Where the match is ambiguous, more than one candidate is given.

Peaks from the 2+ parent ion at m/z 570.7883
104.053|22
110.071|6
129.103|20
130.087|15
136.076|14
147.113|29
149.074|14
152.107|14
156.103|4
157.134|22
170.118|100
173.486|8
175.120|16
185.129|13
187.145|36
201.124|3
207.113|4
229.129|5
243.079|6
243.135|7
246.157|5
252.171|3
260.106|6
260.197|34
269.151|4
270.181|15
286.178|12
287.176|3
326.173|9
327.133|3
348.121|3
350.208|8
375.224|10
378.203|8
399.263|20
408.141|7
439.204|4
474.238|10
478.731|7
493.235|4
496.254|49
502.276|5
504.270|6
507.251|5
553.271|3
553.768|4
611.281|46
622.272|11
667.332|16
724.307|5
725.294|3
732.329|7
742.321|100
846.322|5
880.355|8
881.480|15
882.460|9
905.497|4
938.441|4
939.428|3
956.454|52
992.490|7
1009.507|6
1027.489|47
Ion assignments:
- 175.120: y1 +R
- 246.157: y2 +A
- 496.254: y4 +SY
- 611.281: y5 +D
- 742.321: y6 +M
- 956.454: y7 +K[hydroxyisobutyryl]
- 478.731: y7²⁺
- 1027.489: y8 +A
- 185.129: b2 +IA
- 399.263: b3 +K[hydroxyisobutyryl]
- 229.129: y2-NH3
- 724.307: y6-H2O
- 725.294: y6-NH3
- 938.441: y7-H2O
- 939.428: y7-NH3
- 157.134: a2
- 286.178: int(AK[hydroxyisobutyryl])
- 104.053: immonium M
- 136.076: immonium Y
Best candidate: IAK[hydroxyisobutyryl]MDSYAR (confidence 0.90)
Chemical formula: C49H81N13O16S
Error: -2.1 ppm
Observed mass: 1139.562 Da
Order not shown by the fragments: S6-Y7

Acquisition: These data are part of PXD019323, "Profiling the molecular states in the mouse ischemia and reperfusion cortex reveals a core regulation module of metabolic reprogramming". This one is from Mus musculus. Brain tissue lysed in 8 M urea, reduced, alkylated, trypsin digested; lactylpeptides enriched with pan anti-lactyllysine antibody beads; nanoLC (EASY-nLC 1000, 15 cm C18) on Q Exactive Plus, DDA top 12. Peptides were produced with trypsin as the protease. Data were collected with HCD fragmentation on Q Exactive Plus.